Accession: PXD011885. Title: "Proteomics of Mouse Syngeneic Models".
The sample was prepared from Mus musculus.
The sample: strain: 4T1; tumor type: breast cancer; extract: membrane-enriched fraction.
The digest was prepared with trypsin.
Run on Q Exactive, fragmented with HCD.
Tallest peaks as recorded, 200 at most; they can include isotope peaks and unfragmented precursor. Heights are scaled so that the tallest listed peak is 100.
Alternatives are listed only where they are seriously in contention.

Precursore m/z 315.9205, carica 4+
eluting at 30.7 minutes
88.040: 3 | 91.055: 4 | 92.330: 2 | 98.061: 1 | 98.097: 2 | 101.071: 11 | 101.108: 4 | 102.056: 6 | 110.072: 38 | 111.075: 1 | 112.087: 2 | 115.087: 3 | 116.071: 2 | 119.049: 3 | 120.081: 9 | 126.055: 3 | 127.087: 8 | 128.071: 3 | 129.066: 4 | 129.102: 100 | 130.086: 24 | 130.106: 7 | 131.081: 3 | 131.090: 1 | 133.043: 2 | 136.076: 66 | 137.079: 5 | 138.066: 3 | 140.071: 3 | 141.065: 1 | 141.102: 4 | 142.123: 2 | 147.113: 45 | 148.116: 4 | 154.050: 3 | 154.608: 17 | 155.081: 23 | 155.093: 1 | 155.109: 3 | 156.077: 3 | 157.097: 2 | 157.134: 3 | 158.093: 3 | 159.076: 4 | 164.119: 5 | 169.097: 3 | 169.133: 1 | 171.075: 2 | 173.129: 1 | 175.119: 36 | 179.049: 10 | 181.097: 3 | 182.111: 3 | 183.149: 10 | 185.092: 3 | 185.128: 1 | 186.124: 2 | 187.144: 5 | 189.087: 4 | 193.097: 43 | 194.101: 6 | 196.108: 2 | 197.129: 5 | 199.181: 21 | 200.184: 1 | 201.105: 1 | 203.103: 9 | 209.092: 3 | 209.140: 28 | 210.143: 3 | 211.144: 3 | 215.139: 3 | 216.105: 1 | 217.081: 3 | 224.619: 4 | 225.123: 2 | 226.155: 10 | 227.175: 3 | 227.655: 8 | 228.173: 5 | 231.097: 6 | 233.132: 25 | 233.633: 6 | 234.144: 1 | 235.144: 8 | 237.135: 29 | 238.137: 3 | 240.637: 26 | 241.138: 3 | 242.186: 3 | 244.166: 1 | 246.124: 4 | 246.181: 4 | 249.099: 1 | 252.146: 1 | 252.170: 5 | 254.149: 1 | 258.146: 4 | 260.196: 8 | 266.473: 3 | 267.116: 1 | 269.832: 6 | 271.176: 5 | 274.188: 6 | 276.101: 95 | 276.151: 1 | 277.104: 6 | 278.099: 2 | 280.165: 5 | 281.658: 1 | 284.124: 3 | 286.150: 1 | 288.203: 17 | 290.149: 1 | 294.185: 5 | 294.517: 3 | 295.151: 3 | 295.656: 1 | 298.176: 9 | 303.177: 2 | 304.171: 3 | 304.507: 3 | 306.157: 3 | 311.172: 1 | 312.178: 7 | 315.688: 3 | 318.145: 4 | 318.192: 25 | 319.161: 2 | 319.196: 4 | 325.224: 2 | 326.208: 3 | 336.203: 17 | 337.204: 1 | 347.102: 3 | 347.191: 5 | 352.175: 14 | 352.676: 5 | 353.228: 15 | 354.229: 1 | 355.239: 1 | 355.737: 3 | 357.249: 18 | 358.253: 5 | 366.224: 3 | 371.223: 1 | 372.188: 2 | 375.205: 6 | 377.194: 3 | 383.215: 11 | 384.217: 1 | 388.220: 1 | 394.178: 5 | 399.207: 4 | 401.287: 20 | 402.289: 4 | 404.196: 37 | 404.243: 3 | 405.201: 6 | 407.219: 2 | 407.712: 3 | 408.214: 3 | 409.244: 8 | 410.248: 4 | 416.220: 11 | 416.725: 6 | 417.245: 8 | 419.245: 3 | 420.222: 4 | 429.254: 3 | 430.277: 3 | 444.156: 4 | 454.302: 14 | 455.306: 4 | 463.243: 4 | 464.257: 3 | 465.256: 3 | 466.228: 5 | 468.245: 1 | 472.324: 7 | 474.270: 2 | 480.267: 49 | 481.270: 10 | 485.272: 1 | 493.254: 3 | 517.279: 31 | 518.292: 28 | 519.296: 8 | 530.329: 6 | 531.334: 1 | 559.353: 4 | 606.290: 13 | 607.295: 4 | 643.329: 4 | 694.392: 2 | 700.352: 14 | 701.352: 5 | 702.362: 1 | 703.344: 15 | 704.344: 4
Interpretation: HVVQPGYPAHR
Est. probability: 99%
Calculated mass: 1259.6523 Da | Mass error: +0.4 ppm | Bond coverage: 10 of 10 | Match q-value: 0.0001 | Observed mass: 1259.653 Da | Residues the ladder does not order: none
Fragment annotation:
175.119  y1
312.178  y2
383.215  y3
480.267  y4
240.637  y4^2
643.329  y5
700.352  y6
399.207  y7^2
266.473  y7^3
375.205  y10^3
281.658  y10^4
237.135  b2
336.203  b3
464.257  b4
158.093  y1-NH3
295.151  y2-NH3
318.192  b3-H2O
209.140  a2
306.157  int(PAH)
318.145  int(PGY)
101.071  immonium Q
110.072  immonium H
112.087  immonium R-NH3
136.076  immonium Y
111.075  immonium H 13C
137.079  immonium Y 13C
210.143  a2 13C
238.137  b2 13C
241.138  y4^2 13C
319.196  b3-H2O 13C
337.204  b3 13C
384.217  y3 13C
481.270  y4 13C
701.352  y6 13C
702.362  y6 13C2